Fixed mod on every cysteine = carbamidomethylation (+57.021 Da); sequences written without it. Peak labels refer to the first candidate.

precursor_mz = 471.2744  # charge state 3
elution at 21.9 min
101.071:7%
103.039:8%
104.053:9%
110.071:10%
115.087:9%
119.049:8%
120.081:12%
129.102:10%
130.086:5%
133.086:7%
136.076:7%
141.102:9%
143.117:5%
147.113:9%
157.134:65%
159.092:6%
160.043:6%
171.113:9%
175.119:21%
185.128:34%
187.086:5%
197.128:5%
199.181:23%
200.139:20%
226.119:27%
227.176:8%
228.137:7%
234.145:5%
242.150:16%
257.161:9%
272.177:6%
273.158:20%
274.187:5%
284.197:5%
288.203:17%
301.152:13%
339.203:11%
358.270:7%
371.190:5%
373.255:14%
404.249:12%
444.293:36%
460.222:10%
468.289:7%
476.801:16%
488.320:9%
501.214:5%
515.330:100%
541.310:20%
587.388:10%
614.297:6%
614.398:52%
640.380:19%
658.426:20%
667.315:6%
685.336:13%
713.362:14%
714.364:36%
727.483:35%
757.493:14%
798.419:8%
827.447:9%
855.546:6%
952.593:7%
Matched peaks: 175.12 y1 +R; 274.19 y2 +V; 373.26 y3 +V; 444.29 y4 +A; 515.33 y5 +A; 614.40 y6 +V; 727.48 y7 +L; 855.55 y8 +Q; 952.59 y9 +P; 476.80 y9^2; 185.13 b2 +AL; 460.22 b5 +MGS; 685.34 b7 +PQ; 798.42 b8 +L; 257.16 y2-17; 468.29 y9-17^2; 157.13 a2; 143.12 internal-VA-28; 171.11 internal-VA; 226.12 internal-PQ; 242.15 internal-QL; 284.20 internal-LVA; 339.20 internal-PQL; 101.07 imm. Q; 104.05 imm. M
Rank 1: ALMGSPQLVAAVVR
Probability: 0.99
Modifications: none; Chemical formula: C62H110N18O17S; Monoisotopic mass: 1410.8017 Da; Precursor mass error: -0.2 ppm; Matched intensity: 55%; Backbone bonds with an ion: 10 of 13; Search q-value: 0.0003; From protein: Junction plakoglobin (JUP, P14923); Protein positions: 178-191; Species: Homo sapiens; Stretches of unproven order: A1-L2, M3-S5

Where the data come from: Organism(s): Homo sapiens. Protease for the digest: trypsin. Measured on Orbitrap Fusion Lumos.